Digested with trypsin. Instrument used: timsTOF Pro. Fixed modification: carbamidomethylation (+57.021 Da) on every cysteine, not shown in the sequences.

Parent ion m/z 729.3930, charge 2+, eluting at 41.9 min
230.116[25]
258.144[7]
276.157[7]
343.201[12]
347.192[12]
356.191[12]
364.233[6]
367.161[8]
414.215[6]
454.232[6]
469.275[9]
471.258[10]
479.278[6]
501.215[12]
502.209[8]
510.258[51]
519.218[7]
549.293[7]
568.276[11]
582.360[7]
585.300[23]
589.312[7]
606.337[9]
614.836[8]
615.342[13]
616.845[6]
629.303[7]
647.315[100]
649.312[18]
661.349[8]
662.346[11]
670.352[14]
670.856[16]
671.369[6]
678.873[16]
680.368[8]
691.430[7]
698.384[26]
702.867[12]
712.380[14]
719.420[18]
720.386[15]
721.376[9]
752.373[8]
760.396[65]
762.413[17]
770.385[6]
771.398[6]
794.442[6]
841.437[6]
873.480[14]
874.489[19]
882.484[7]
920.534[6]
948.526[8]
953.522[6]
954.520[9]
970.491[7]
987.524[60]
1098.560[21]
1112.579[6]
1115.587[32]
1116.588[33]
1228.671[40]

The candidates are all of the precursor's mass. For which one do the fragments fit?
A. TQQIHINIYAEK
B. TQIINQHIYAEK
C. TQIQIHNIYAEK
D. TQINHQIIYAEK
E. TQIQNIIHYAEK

Candidate E. Series b and y, matched ions: 10 for A, 12 for B, 12 for C, 10 for D and 17 for E.

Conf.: near certain, 99%
Peak identities: 230.116 is b2, 258.144 is y2-H2O, 276.157 is y2, 343.201 is b3, 347.192 is y3, 356.191 is internal IQN, 364.233 is internal IIH, 414.215 is internal IHY, 454.232 is b4-NH3, 469.275 is internal IQNI, 471.258 is b4, 510.258 is y4, 549.293 is y9-H2O(2+), 568.276 is b5-NH3, 585.300 is b5, 614.836 is y10(2+), 629.303 is y5-H2O, 647.315 is y5, 670.352 is y11-NH3(2+), 670.856 is y11-NH3(2+)+i, 678.873 is y11(2+), 680.368 is b6-H2O, 698.384 is b6, 720.386 is p-H2O(2+), 760.396 is y6, 794.442 is b7-NH3, 873.480 is y7, 920.534 is a8, 948.526 is b8, 970.491 is y8-NH3, 987.524 is y8, 1098.560 is y9-NH3, 1115.587 is y9, 1116.588 is y9+i, 1228.671 is y10